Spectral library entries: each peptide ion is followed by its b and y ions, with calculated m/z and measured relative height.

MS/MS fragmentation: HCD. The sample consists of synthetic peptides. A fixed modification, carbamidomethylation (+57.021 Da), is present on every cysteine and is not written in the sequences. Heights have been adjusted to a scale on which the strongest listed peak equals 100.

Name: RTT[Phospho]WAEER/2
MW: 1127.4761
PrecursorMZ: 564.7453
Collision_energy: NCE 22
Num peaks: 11
175.119 18 y1+
258.156 19 b2+
304.162 57 y2+
433.204 10 y3+
439.170 27 b3+
504.241 15 y4+
690.321 100 y5+
696.286 9 b5+
825.329 51 b6+
871.335 11 y6+
954.372 13 b7+

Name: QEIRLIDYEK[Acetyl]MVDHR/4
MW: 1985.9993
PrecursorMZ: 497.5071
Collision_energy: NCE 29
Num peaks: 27
156.593 10 y2++
175.119 17 y1+
214.106 5 y3++
258.108 2 b2+
263.640 10 y4++
312.178 100 y2+
329.160 10 y5++
373.847 2 y8+++
414.213 23 y6++
427.205 46 y3+
478.735 15 y7++
526.273 60 y4+
539.612 11 y12+++
560.266 23 y8++
577.307 14 y13+++
580.801 42 b9++
604.970 2 b14+++
617.780 66 y9++
620.321 7 y14+++
640.378 2 b5+
657.314 93 y5+
665.854 2 b10++
674.322 6 y10++
827.419 25 y6+
868.489 4 b7+
956.462 8 y7+
1160.595 15 b9+

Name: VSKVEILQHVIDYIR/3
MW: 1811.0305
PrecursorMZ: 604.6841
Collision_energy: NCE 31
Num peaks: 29
175.119 20 y1+
187.108 7 b2+
288.203 3 y2+
315.203 4 b3+
385.245 4 b7++
414.271 4 b4+
451.266 37 y3+
458.256 39 y7++
517.803 55 b9++
522.285 5 y8++
543.314 10 b5+
566.293 23 y4+
567.338 21 b10++
578.827 12 y9++
623.880 6 b11++
635.369 23 y10++
656.398 16 b6+
679.377 100 y5+
681.393 15 b12++
699.891 27 y11++
749.425 21 y12++
769.482 14 b7+
778.446 66 y6+
897.540 32 b8+
915.505 60 y7+
1034.599 5 b9+
1043.563 27 y8+
1156.647 19 y9+
1269.731 4 y10+

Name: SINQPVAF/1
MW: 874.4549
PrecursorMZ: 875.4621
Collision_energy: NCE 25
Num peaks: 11
201.123 5 b2+
237.123 3 y2+
315.166 9 b3+
336.192 1 y3+
433.245 100 y4+
443.225 30 b4+
540.278 6 b5+
561.303 11 y5+
639.346 22 b6+
675.346 13 y6+
710.383 29 b7+

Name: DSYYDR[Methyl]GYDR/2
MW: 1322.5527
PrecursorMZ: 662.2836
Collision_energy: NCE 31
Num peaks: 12
175.119 38 y1+
203.066 2 b2+
290.146 1 y2+
340.677 50 y5++
366.130 4 b3+
398.191 2 y6++
479.723 1 y7++
510.231 11 y4+
561.254 1 y8++
604.770 100 y9++
1034.421 6 b8+
1149.448 27 b9+

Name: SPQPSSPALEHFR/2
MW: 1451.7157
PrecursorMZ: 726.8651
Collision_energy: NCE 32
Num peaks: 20
175.119 4 y1+
185.092 11 b2+
313.151 12 b3+
322.187 4 y2+
410.203 2 b4+
435.235 6 y7++
459.246 9 y3+
478.751 4 y8++
522.267 1 y9++
570.793 12 y10++
584.267 2 b6+
588.289 7 y4+
683.349 2 y12++
701.373 5 y5+
772.410 3 y6+
869.463 31 y7+
956.495 9 y8+
1043.527 13 y9+
1140.580 100 y10+
1268.638 8 y11+

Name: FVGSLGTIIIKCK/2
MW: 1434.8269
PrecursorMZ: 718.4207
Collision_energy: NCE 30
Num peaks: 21
147.113 19 y1+
247.144 48 b2+
304.166 17 b3+
307.143 26 y2+
391.198 12 b4+
435.238 33 y3+
466.784 2 y8++
548.323 24 y4+
561.303 7 b6+
566.842 10 y10++
595.352 64 y11++
644.886 24 y12++
661.407 26 y5+
774.491 17 y6+
775.435 5 b8+
875.538 17 y7+
888.519 2 b9+
932.560 76 y8+
1045.644 29 y9+
1132.676 12 y10+
1189.697 100 y11+

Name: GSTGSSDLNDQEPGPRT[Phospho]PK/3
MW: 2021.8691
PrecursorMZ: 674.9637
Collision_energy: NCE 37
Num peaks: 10
145.061 18 b2+
147.113 21 y1+
244.166 100 y2+
416.707 17 y7++
602.772 8 y10++
659.793 21 y11++
678.333 12 y5+
716.335 10 y12++
832.408 48 y7+
889.391 10 y16++

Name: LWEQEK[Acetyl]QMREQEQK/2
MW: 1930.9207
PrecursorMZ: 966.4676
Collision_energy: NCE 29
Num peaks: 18
147.113 21 y1+
275.171 42 y2+
300.171 100 b2+
404.214 19 y3+
429.213 17 b3+
532.273 14 y4+
752.365 70 y11++
816.886 67 y12++
829.386 16 b12++
909.926 26 y13++
948.457 50 y7+
1076.515 52 y8+
1246.621 59 y9+
1375.663 42 y10+
1400.663 19 b10+
1503.722 21 y11+
1632.765 19 y12+
1657.764 20 b12+

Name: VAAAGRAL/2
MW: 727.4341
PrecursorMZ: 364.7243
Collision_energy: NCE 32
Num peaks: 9
171.113 49 b2+
242.150 12 b3+
244.153 1 y5++
313.187 3 b4+
359.240 3 y3+
416.262 40 y4+
487.299 48 y5+
558.336 100 y6+
629.373 61 y7+